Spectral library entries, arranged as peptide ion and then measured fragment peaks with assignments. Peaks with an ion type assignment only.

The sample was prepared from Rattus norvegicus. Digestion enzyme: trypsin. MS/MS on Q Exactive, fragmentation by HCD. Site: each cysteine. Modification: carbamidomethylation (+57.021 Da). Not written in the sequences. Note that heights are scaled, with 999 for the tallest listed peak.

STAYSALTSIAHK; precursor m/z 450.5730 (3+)
147.113 | 517 y1
161.092 | 742 a2
171.077 | 787 b2-H2O
189.087 | 563 b2
242.115 | 260 b3-H2O
266.161 | 210 y2-H2O
284.172 | 525 y2
304.129 | 376 int AYS-H2O
322.141 | 274 int AYS
355.208 | 378 y3
555.323 | 579 y5
656.369 | 999 y6
840.494 | 283 y8
927.521 | 687 y9
Estimated probability: 0.99